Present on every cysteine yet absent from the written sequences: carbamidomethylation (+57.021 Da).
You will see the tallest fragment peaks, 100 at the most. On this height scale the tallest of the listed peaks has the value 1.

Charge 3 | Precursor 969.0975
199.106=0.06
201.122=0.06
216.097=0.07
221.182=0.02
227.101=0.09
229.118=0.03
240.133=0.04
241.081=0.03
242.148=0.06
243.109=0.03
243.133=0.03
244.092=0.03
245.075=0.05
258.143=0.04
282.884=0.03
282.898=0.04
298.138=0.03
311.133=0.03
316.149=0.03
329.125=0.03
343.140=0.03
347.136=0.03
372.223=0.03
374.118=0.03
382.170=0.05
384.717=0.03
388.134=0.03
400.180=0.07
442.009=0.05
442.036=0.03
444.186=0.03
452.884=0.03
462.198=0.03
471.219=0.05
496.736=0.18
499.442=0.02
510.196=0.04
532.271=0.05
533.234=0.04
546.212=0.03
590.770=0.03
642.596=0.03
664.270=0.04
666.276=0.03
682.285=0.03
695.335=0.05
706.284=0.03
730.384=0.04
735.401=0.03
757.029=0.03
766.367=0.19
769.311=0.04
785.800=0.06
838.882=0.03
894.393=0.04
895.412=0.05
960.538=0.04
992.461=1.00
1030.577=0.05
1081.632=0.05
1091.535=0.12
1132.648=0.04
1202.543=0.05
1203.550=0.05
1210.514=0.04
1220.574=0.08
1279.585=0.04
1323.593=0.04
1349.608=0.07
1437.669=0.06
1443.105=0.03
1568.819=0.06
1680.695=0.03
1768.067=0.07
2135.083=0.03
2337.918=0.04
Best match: MSQYTASLQNTSDEEEVPEAYLRED
Certainty: 99%
Chemical formula: C121H185N31O50S; Precursor mass error: +3.4 ppm; Matched intensity: 61%; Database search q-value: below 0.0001; From protein: Direct IAP-binding protein with low pI (LOC115566482, A0A671YJA3); Protein positions: 221-245; Taxon: Sparus aurata; Observed mass: 2904.271 Da
Assigned peaks: y4+ (532.271); y5+ (695.335); y6+ (766.367); y7+ (895.412); y8+ (992.461); y8++ (496.736); y9+ (1091.535); y10+ (1220.574); y11+ (1349.608); y14+ (1680.695); b3+ (347.136); b4+ (510.196); b6+ (682.285); b7+ (769.311); y2-H2O+ (245.075); y10-H2O+ (1202.543); y10-NH3+ (1203.550); b3-H2O+ (329.125); b6-H2O+ (664.270); int. PE-CO (199.106); int. SL (201.122); int. SQ (216.097); int. PE (227.101); int. EV (229.118); int. LQ (242.148); int. QN (243.109); int. PEA (298.138); int. DEE (374.118); int. EEE (388.134); int. PEAYLR (730.384)

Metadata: The sample was taken from Sparus aurata. Conditions of this sample: material: skin mucus; treatment: hypoxia. Proteins were subjected to digestion with trypsin. For these measurements the instrument was Q Exactive.